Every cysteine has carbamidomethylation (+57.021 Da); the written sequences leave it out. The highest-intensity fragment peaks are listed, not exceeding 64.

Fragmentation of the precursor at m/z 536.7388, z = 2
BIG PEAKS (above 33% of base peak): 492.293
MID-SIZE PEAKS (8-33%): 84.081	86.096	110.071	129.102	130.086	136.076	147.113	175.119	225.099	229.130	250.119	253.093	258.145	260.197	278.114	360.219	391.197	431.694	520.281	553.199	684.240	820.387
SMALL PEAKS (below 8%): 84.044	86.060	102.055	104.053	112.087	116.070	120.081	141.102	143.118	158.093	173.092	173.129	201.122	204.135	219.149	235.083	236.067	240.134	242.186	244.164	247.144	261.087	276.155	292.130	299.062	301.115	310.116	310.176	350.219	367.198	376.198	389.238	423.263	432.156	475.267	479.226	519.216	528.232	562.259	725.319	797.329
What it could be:
1. DHGNEMIEK (99%)
Formula: C43H69N13O17S
Monoisotopic mass: 1071.4655 Da
Mass error: -2.3 ppm
Share of listed intensity explained: 43%
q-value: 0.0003
Residues the ladder does not order: N4-E5
Annotation: 84.044 = E-H2O immonium; 84.081 = K-NH3 immonium; 86.096 = L/I immonium; 102.055 = E immonium; 104.053 = M immonium; 110.071 = H immonium; 129.102 = y1-H2O; 130.086 = y1-NH3; 147.113 = y1; 225.099 = a2; 235.083 = b2-H2O; 253.093 = b2; 258.145 = y2-H2O; 276.155 = y2; 301.115 = int(GNE); 310.116 = b3; 389.238 = y3; 432.156 = int(GNEM); 479.226 = y8++; 520.281 = y4; 528.232 = parent-NH3++; 553.199 = b5; 684.240 = b6; 797.329 = b7; 820.387 = y7

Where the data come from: Sample conditions: organism: Arabidopsis thaliana; strain: Columbia; material: leaf apoplastic fluid; genotype: wild type; extract: Lys-C/trypsin digest. Proteins were digested with trypsin. The fragmentation method was HCD, and the measurements were made on Q Exactive.